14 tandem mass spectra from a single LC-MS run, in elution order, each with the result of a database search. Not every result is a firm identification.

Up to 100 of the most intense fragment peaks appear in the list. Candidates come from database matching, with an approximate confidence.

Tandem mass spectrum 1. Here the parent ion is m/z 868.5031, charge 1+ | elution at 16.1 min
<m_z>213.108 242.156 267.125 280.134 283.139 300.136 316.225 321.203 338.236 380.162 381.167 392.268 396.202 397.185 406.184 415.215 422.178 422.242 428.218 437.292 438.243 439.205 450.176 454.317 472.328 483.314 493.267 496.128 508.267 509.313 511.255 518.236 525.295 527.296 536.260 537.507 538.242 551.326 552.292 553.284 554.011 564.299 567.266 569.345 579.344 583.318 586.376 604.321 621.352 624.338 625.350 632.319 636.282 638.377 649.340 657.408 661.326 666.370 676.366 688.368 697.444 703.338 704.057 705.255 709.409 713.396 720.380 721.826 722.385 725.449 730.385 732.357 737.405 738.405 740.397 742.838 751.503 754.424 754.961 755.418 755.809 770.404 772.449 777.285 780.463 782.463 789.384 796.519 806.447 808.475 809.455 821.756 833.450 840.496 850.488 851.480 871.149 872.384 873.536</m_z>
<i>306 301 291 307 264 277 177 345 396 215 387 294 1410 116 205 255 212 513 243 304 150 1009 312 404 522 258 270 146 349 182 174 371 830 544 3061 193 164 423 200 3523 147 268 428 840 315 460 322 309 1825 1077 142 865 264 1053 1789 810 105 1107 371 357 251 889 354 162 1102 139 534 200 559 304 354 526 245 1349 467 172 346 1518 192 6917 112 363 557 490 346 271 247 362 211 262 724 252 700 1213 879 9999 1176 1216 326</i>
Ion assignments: 283.139 (b3) | 300.136 (NAN internal) | 316.225 (y3) | 380.162 (b4-NH3) | 397.185 (b4) | 454.317 (y4-H2O) | 472.328 (y4) | 525.295 (a5) | 536.260 (b5-NH3) | 553.284 (b5) | 569.345 (y5-NH3) | 586.376 (y5) | 638.377 (a6) | 649.340 (b6-NH3) | 657.408 (y6) | 666.370 (b6) | 709.409 (a7) | 720.380 (b7-NH3) | 737.405 (b7) | 754.424 (y7-NH3) | 850.488 (precursor-H2O) | 851.480 (precursor-NH3)
Call: PNANRIAL
How sure: 0.98
Lower-ranked matches: -
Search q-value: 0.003 | Residues the ladder does not order: P1-N2

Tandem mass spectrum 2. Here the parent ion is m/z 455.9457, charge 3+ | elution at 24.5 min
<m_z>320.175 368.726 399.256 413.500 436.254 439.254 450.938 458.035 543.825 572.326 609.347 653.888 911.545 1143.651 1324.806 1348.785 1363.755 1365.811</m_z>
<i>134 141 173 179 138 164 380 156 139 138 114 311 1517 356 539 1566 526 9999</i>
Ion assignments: none made
Call: no reliable match

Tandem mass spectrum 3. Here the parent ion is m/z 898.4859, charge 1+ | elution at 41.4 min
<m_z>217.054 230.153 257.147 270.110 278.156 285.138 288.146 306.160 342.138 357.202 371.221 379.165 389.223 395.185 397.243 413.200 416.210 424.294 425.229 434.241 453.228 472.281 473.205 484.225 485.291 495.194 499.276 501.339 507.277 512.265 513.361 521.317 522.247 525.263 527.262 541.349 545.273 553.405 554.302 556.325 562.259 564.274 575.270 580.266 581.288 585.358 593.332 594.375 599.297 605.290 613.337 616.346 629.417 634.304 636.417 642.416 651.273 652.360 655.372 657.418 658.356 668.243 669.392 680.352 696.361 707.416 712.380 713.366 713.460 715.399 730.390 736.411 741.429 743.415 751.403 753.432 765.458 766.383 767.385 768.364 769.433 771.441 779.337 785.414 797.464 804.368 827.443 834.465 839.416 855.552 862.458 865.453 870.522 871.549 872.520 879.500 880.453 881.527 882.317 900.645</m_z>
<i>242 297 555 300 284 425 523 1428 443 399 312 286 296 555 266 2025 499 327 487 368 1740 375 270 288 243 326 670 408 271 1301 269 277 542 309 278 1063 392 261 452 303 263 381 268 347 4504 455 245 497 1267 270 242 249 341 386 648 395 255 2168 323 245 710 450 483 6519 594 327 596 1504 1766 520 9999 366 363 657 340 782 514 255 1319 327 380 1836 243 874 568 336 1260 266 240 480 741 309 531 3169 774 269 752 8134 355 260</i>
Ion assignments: 306.160 (b3) | 413.200 (HFQ internal) | 425.229 (a4) | 453.228 (b4) | 512.265 (HFQV internal) | 581.288 (b5) | 593.332 (y5) | 652.360 (a6) | 680.352 (b6) | 712.380 (y6-H2O) | 713.366 (y6-NH3) | 730.390 (y6) | 767.385 (b7) | 827.443 (y7)
Call: APHFQVSL
How sure: 0.95
Lower-ranked matches: -
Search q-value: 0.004 | Residues the ladder does not order: none

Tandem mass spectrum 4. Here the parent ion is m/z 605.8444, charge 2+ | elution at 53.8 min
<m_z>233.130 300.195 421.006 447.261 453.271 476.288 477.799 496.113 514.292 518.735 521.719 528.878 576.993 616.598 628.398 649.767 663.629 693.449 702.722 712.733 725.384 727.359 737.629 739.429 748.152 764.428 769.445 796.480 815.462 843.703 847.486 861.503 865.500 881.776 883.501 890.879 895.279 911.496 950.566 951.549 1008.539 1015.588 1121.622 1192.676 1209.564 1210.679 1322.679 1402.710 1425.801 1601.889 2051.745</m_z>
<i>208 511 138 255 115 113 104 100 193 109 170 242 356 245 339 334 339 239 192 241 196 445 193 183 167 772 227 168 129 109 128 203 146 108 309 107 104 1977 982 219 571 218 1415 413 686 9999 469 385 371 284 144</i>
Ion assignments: 233.130 (a2) | 300.195 (y3) | 447.261 (y4) | 514.292 (b4) | 764.428 (b6) | 883.501 (a7) | 911.496 (b7) | 950.566 (y8) | 1008.539 (b8) | 1121.622 (b9) | 1210.679 (precursor)
Call: PYPRIHFPLA
How sure: 0.95
Lower-ranked matches: -
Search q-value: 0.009 | Residues the ladder does not order: P1-Y2, P3-R4, I5-H6

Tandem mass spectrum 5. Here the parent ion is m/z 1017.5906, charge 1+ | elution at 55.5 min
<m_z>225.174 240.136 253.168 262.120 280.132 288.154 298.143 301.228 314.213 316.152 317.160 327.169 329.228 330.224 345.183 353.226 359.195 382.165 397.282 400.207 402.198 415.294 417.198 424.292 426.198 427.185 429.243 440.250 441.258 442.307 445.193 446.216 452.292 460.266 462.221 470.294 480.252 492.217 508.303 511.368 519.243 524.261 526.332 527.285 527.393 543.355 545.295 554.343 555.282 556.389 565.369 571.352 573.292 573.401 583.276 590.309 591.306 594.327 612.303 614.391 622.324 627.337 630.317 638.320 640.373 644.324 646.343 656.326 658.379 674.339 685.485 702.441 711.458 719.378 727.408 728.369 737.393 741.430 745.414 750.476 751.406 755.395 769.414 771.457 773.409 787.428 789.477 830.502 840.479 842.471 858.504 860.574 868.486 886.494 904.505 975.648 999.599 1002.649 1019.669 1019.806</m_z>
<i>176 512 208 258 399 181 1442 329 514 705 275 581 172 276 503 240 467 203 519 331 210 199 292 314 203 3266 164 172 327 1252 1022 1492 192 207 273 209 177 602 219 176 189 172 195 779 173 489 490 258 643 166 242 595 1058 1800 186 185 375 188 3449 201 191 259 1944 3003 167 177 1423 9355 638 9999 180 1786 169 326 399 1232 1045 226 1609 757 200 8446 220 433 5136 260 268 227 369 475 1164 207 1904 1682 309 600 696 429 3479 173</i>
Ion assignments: 288.154 (a3) | 316.152 (b3) | 317.160 (b3 isotope) | 527.285 (b5-H2O) | 545.295 (b5) | 640.373 (b6-H2O) | 658.379 (b6) | 702.441 (y6) | 745.414 (a7) | 755.395 (b7-H2O) | 773.409 (b7) | 789.477 (y7) | 858.504 (a8) | 868.486 (b8-H2O) | 886.494 (b8)
Call: EVSKTLDLL
How sure: 0.95
Lower-ranked matches: -
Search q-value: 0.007 | Residues the ladder does not order: E1-V2, K4-T5

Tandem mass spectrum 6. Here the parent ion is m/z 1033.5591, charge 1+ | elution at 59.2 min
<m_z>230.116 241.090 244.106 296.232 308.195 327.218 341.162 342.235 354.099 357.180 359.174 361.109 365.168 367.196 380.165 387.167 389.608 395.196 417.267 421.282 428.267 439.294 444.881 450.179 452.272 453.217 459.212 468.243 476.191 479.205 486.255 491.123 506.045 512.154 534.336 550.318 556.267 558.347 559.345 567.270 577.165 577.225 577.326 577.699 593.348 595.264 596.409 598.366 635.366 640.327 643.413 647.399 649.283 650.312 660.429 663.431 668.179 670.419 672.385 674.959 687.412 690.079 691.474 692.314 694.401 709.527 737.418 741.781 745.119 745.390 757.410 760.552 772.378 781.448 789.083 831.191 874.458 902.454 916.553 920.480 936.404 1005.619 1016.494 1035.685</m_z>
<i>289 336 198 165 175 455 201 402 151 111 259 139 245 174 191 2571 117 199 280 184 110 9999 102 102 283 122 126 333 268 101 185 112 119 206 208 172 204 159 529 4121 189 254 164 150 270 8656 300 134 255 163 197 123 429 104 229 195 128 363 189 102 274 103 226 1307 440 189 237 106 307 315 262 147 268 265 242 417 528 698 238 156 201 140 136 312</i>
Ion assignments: 308.195 (PPL internal) | 342.235 (y3) | 359.174 (a3) | 387.167 (b3) | 421.282 (y4-H2O) | 439.294 (y4) | 567.270 (a5) | 595.264 (b5) | 647.399 (y6) | 692.314 (b6) | 874.458 (a8) | 902.454 (b8)
Call: [-17.0265]-QQFAHPPLL
How sure: 0.75
Lower-ranked matches: other, 0.25

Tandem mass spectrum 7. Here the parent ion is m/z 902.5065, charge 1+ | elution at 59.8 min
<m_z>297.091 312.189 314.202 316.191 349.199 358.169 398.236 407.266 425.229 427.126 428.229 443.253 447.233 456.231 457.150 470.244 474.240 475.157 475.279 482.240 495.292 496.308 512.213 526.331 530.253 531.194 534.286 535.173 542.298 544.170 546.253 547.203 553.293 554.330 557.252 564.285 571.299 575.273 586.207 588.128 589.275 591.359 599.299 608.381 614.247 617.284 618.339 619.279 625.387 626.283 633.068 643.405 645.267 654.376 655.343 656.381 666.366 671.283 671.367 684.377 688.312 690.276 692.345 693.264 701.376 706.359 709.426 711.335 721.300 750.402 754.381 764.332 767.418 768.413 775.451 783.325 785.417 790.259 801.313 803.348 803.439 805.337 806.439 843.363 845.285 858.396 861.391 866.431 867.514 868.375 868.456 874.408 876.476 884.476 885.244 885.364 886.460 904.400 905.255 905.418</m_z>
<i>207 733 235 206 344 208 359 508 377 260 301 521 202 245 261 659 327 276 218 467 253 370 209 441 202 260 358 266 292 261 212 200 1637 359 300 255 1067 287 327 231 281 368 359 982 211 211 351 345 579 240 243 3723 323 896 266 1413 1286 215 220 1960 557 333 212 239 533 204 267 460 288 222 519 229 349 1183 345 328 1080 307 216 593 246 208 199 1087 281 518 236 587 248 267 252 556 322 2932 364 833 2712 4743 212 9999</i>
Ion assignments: 312.189 (PIT internal) | 316.191 (TLT internal) | 470.244 (b5) | 526.331 (PITLT internal) | 643.405 (y6) | 656.381 (a7) | 666.366 (b7-H2O) | 684.377 (b7) | 767.418 (b8-H2O)
Call: AGMPITLTV
How sure: 0.95
Lower-ranked matches: -
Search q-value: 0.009 | Residues the ladder does not order: A1-M3, P4-I5, T6-L7, T8-V9

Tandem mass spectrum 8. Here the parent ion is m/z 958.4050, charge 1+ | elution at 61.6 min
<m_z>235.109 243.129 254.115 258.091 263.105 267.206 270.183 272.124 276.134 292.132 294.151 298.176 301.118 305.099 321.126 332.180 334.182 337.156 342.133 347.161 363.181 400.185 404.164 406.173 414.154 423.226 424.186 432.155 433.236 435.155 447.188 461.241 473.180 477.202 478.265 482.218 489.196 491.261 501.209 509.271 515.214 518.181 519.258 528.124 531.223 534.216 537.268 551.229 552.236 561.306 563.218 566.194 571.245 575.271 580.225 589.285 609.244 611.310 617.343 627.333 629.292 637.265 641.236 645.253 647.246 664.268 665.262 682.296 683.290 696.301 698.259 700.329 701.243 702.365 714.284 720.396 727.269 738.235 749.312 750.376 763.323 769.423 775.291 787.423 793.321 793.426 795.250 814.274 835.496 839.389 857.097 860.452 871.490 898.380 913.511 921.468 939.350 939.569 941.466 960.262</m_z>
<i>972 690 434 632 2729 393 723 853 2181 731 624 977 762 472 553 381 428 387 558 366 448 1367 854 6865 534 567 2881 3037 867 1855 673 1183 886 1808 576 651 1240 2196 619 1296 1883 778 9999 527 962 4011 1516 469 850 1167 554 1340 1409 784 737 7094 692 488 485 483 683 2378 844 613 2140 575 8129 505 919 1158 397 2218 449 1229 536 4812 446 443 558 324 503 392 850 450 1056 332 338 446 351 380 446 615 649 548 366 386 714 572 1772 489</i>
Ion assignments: 235.109 (a2) | 263.105 (b2) | 272.124 (VDG internal) | 276.134 (y2-H2O) | 294.151 (y2) | 334.182 (a3) | 432.155 (DGMQ internal) | 477.202 (b4) | 482.218 (y4) | 534.216 (b5) | 580.225 (y5-NH3) | 637.265 (a6) | 647.246 (b6-H2O) | 665.262 (b6) | 696.301 (y6) | 775.291 (b7-H2O) | 793.321 (b7)
Call: DFVDGMQF
How sure: 0.90
Lower-ranked matches: -
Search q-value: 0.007 | Residues the ladder does not order: D1-F2, V3-D4

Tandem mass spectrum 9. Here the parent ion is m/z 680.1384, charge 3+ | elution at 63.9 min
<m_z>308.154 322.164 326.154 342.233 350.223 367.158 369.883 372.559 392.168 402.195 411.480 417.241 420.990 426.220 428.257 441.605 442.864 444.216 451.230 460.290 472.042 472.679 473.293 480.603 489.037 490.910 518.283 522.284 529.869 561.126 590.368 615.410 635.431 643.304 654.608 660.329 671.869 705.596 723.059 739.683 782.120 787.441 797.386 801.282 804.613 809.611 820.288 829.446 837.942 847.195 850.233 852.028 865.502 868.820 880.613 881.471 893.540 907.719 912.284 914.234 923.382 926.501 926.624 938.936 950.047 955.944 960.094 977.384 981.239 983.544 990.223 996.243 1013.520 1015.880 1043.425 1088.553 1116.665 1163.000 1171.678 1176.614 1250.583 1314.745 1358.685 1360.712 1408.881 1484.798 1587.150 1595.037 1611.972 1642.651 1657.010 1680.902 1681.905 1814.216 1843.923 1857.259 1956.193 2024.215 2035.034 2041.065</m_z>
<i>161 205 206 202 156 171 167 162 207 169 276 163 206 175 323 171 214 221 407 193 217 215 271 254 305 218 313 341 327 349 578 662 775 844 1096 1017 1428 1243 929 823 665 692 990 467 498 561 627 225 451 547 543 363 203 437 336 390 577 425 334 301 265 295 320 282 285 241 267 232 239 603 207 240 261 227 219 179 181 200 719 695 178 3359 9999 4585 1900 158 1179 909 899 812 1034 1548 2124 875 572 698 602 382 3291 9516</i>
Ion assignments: none made
Call: unknown

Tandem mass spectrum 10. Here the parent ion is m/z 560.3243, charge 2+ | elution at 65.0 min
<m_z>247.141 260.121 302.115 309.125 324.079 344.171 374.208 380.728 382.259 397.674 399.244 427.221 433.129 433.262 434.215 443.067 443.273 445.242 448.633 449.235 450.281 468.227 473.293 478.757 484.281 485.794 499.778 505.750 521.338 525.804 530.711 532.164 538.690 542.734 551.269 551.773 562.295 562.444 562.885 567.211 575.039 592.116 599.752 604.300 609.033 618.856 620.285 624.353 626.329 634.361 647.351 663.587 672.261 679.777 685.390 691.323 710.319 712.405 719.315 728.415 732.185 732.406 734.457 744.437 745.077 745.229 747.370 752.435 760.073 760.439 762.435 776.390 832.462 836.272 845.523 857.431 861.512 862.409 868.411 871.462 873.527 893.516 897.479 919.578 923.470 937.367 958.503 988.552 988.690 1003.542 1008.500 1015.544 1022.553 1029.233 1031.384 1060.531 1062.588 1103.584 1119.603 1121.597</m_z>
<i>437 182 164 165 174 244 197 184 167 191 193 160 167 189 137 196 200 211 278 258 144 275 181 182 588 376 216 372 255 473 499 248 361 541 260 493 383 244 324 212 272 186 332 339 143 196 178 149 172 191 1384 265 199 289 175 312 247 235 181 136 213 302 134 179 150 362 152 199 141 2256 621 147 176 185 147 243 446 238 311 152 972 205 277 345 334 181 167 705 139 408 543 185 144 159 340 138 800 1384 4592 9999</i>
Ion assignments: none made
Call: unknown

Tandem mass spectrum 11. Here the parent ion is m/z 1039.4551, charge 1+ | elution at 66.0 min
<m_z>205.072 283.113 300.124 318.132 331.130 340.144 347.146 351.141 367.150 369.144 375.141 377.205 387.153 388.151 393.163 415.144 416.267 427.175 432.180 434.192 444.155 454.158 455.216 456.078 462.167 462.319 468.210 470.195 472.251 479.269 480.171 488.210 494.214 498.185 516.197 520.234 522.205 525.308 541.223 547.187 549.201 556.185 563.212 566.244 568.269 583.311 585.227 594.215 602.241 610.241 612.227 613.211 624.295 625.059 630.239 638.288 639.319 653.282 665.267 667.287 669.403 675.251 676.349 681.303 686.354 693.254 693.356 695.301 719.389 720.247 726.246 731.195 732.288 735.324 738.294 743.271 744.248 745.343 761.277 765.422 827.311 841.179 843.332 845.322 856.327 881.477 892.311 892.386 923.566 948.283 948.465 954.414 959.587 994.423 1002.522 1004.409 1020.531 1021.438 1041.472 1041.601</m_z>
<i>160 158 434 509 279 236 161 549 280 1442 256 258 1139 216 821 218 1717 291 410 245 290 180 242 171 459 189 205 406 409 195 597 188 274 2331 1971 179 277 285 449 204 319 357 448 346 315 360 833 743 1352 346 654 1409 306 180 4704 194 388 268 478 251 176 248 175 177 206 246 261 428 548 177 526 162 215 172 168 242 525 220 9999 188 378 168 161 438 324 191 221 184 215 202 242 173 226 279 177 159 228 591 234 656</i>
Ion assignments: 300.124 (b3) | 318.132 (TSE internal) | 331.130 (SEN internal) | 369.144 (b4-H2O) | 375.141 (ENM internal) | 387.153 (b4) | 388.151 (b4 isotope) | 393.163 (NMF internal) | 432.180 (TSEN internal) | 462.167 (SENM internal) | 498.185 (b5-H2O) | 516.197 (b5) | 522.205 (ENMF internal) | 602.241 (a6) | 612.227 (b6-H2O) | 613.211 (b6-NH3) | 630.239 (b6) | 743.271 (b7-H2O) | 744.248 (b7-NH3) | 761.277 (b7) | 1021.438 (precursor-H2O)
Call: [-17.0265]-QSTSENMFL
How sure: 0.90
Lower-ranked matches: -
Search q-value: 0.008 | Residues the ladder does not order: Q1-T3, F8-L9

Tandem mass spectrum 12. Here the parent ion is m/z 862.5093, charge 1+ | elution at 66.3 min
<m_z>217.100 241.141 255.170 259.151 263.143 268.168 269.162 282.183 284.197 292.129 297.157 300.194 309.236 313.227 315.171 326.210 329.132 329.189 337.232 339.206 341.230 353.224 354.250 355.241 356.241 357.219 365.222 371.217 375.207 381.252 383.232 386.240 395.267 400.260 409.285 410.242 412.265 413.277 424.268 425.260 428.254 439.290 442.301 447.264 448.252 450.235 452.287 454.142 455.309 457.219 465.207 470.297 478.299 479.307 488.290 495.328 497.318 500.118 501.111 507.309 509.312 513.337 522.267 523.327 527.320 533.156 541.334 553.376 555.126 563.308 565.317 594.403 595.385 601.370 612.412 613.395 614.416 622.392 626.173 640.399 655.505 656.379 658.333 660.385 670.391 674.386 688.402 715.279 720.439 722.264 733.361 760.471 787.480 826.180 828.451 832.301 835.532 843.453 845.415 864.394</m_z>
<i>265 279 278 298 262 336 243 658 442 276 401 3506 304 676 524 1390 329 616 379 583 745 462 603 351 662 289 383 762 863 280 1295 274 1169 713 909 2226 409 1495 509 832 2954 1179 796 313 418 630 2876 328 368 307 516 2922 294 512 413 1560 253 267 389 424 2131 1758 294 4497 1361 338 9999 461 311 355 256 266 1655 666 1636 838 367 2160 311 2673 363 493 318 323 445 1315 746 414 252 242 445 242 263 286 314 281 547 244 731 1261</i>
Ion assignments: 284.197 (LLG internal) | 300.194 (b3) | 375.207 (y4-H2O) | 395.267 (b4-H2O) | 413.277 (b4) | 442.301 (a5) | 450.235 (y5) | 452.287 (b5-H2O) | 470.297 (b5) | 513.337 (a6) | 523.327 (b6-H2O) | 541.334 (b6) | 563.308 (y6) | 612.412 (a7) | 622.392 (b7-H2O) | 640.399 (b7) | 787.480 (b8)
Call: SVLLGAVFG
How sure: 0.95
Lower-ranked matches: -
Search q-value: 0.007 | Residues the ladder does not order: S1-L3

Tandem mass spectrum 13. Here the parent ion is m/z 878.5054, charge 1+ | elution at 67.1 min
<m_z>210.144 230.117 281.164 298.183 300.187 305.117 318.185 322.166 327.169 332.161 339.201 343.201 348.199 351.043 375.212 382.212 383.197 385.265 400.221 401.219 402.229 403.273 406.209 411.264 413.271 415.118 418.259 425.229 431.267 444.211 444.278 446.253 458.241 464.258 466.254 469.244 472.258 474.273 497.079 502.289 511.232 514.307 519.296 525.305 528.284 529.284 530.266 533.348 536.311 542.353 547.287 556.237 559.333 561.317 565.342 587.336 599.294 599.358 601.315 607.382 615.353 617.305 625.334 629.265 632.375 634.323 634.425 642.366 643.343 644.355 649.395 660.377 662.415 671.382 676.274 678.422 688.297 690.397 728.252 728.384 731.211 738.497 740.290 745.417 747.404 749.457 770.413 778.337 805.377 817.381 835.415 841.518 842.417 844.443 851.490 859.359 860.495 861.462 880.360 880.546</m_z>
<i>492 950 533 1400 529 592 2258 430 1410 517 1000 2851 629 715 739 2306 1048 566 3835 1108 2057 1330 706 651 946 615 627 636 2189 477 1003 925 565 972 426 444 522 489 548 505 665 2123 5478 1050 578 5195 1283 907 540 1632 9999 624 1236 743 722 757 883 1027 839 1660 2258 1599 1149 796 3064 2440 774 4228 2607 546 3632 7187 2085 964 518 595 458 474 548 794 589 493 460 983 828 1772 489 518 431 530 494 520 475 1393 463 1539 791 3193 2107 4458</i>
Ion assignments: 230.117 (b2) | 318.185 (IGF internal) | 343.201 (b3) | 348.199 (FIS internal) | 382.212 (b4-H2O) | 383.197 (b4-NH3) | 400.221 (b4) | 401.219 (b4 isotope) | 431.267 (IGFI internal) | 519.296 (a5) | 529.284 (b5-H2O) | 530.266 (b5-NH3) | 536.311 (y5) | 547.287 (b5) | 632.375 (a6) | 642.366 (b6-H2O) | 643.343 (b6-NH3) | 644.355 (b6-NH3 isotope) | 649.395 (y6) | 660.377 (b6) | 747.404 (b7) | 860.495 (precursor-H2O) | 861.462 (precursor-NH3)
Call: TQIGFISI
How sure: 0.95
Lower-ranked matches: -
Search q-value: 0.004 | Residues the ladder does not order: T1-Q2

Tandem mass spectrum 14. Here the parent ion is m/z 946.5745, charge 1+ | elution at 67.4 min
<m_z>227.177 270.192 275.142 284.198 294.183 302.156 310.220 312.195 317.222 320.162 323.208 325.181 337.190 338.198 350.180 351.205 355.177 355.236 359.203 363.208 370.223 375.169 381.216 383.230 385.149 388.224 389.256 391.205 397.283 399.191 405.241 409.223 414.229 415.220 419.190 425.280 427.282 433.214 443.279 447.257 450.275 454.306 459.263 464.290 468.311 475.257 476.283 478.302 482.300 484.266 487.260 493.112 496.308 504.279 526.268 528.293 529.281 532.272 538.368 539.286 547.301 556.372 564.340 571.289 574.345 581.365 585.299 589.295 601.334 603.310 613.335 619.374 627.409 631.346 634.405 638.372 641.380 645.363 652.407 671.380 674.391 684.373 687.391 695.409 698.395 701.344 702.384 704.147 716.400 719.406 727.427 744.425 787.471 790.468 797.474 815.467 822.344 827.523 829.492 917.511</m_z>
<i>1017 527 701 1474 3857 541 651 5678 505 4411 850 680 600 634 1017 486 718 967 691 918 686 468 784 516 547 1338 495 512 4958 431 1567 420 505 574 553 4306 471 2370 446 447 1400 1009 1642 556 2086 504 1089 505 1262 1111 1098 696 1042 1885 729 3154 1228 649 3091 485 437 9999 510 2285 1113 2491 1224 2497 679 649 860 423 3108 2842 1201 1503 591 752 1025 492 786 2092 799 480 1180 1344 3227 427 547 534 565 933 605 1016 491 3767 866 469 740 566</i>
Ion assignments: 227.177 (y2-H2O) | 294.183 (PTL-H2O internal) | 312.195 (PTL internal) | 320.162 (b3) | 383.230 (APTL internal) | 425.280 (PTLL internal) | 433.214 (YAPT internal) | 538.368 (y5-H2O) | 556.372 (y5) | 571.289 (b6-H2O) | 589.295 (b6) | 627.409 (y6) | 674.391 (a7) | 684.373 (b7-H2O) | 702.384 (b7) | 787.471 (a8) | 790.468 (y7) | 815.467 (b8)
Call: GVYAPTLLI
How sure: 0.95
Lower-ranked matches: -
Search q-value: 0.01 | Residues the ladder does not order: G1-V2, P5-T6

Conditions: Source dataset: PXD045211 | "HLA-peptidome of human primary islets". This sample is of Homo sapiens origin. Islets lysed by bead beating in IGEPAL buffer; HLA-I complexes immunoprecipitated with W6/32 beads, peptides acid-eluted, 5 kDa filtered, C18 cleaned; nanoElute Aurora C18 60 min gradient on timsTOF SCP, DDA-PASEF. Digestion enzyme: none used. The instrument in this experiment was timsTOF SCP.